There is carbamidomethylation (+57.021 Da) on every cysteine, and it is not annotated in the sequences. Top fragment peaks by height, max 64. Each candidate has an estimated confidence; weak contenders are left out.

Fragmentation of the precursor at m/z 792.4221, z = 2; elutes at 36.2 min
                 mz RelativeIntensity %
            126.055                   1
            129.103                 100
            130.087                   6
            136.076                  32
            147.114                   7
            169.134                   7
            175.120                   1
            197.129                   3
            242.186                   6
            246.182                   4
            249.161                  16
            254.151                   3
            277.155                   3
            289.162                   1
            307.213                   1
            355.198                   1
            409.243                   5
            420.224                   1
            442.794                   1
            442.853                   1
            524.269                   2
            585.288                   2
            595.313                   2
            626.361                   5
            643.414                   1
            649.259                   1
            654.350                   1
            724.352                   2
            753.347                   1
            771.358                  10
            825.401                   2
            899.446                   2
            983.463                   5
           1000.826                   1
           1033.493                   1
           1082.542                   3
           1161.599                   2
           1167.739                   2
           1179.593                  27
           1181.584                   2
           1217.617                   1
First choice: YLKPVGTTEADYVK
Match probability: 0.99
Theoretical neutral mass: 1582.8243 Da; Protein match: ABC transporter substrate-binding protein PnrA-like domain-containing protein (HMPREF9195_00118, A0AA87THL6); Position in protein: 73-86; Precursor neutral mass: 1582.830 Da; Residues whose order the peaks leave open: Y1-L2, G6-T7
Assigned peaks: y1 +K (147.114), y2 +V (246.182), y3 +Y (409.243), y4 +D (524.269), y5 +A (595.313), y6 +E (724.352), y7 +T (825.401), y9 +GT (983.463), y10 +V (1082.542), y11 +P (1179.593), y12²⁺ +K (654.350), b2 +YL (277.155), y1-H2O (129.103), y1-NH3 (130.087), y11-H2O (1161.599), a2 (249.161), internal-PV-CO (169.134), internal-PV (197.129), internal-LK (242.186), internal-PVG (254.151), internal-PVGT (355.198), internal-PVGTTE (585.288), imm. Y (136.076)

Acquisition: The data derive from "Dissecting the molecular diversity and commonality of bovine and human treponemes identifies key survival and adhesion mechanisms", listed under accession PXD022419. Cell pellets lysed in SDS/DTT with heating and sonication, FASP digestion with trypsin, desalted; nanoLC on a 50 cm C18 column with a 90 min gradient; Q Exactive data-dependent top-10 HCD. Recorded for this sample: organism: Treponema sp. T19; material: cell pellet. Enzyme used for proteolysis: trypsin. Instrument: Q Exactive.